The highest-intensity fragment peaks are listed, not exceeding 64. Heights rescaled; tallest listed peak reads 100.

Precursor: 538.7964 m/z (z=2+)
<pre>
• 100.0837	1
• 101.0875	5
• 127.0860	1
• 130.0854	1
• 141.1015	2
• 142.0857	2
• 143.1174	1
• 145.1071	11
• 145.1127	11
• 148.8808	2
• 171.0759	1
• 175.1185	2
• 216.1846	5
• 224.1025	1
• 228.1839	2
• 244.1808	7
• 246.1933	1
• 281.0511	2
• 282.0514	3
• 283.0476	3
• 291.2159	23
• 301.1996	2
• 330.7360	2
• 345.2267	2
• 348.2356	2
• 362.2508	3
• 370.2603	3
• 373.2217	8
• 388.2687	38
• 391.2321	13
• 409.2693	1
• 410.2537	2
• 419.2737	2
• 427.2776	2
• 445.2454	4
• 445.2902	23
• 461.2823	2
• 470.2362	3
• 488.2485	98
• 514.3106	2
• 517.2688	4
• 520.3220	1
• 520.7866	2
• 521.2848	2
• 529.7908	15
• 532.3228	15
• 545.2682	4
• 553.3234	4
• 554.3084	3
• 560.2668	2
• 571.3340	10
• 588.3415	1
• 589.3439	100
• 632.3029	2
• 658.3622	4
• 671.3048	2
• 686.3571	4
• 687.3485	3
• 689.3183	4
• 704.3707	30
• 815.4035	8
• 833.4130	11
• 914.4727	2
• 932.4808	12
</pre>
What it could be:
#1 [iTRAQ4plex]-VEN[Deamidated]GSGPK[iTRAQ4plex]: 0.99
Modified residues: an iTRAQ 4-plex tag on the N-terminus, deamidation on N3 and an iTRAQ 4-plex tag on K8; Chemical formula: C40[13C]6H77N11[15N]2O16; Monoisotopic mass: 1075.5753 Da; Explained intensity: 77%; Backbone bonds with an ion: 7 of 7; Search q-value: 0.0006; Organism: Homo sapiens; Observed mass: 1075.578 Da
Fragment ions:
a1: 216.1846
b1: 244.1808
y1: 291.2159
a2: 345.2267
y2-H2O: 370.2603
b2: 373.2217
y2: 388.2687
y3-H2O: 427.2776
y3: 445.2902
b3-H2O: 470.2362
b3: 488.2485
y4-H2O: 514.3106
prec-H2O(2+): 529.7908
y4: 532.3228
b4: 545.2682
y5-H2O: 571.3340
y5: 589.3439
b5: 632.3029
y6-H2O: 686.3571
y6-NH3: 687.3485
b6: 689.3183
y6: 704.3707
y7-H2O: 815.4035
y7: 833.4130

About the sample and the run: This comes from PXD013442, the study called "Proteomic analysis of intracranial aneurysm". The sample under study is from Homo sapiens. The study examines the proteomic basis of intracranial aneurysm formation, rupture and subsequent cerebral vasospasm. Pooled brain vessel tissue and serum from three patient subgroups with intracranial aneurysm and a control group without cerebrovascular disorder were compared by iTRAQ labelling, with each run holding all four groups. Experimental condition: material: brain vessel tissue; groups in itraq mix: control and three intracranial aneurysm subgroups (pooled). Cleaved with trypsin. Data were collected with HCD fragmentation on LTQ Orbitrap.